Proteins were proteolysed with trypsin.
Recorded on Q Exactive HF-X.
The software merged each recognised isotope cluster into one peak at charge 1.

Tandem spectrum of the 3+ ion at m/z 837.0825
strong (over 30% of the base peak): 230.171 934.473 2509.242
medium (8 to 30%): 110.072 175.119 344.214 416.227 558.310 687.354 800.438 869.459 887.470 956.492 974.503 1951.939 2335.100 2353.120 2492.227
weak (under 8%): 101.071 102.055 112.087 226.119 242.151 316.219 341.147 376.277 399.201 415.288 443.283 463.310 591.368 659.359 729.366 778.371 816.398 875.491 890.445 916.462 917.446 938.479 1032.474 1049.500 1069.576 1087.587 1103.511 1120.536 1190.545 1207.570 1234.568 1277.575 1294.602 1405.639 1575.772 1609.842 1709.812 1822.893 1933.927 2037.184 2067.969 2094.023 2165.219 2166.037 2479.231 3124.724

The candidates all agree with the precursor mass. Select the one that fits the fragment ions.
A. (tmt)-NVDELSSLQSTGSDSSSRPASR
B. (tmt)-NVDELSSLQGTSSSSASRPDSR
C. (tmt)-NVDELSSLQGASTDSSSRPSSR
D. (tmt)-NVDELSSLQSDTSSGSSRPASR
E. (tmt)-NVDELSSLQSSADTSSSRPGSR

E
The number of matched b and y ions is 17 for A, 16 for B, 15 for C, 16 for D and 22 for E.

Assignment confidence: 99%
Matched peaks: 175.119 = y1 | 416.227 = y4 | 659.359 = y6 | 934.473 = y9 | 1049.500 = y10 | 1120.536 = y11 | 1207.570 = y12 | 1294.602 = y13 | 1709.812 = y17 | 1822.893 = y18 | 1951.939 = y19 | 2166.037 = y21 | 344.214 = b1 | 443.283 = b2 | 558.310 = b3 | 687.354 = b4 | 800.438 = b5 | 887.470 = b6 | 974.503 = b7 | 1087.587 = b8 | 1575.772 = b13 | 2094.023 = b18 | 399.201 = y4-NH3 | 729.366 = y7-NH3 | 816.398 = y8-NH3 | 916.462 = y9-H2O | 917.446 = y9-NH3 | 1032.474 = y10-NH3 | 1103.511 = y11-NH3 | 1190.545 = y12-NH3 | 1277.575 = y13-NH3 | 1405.639 = y14-NH3 | 1933.927 = y19-H2O | 869.459 = b6-H2O | 956.492 = b7-H2O | 1069.576 = b8-H2O | 316.219 = a1 | 415.288 = a2 | 2509.242 = prec | 242.151 = internal LQ | 101.071 = imm Q | 102.055 = imm E | 112.087 = imm R-NH3 | 230.171 = whole tag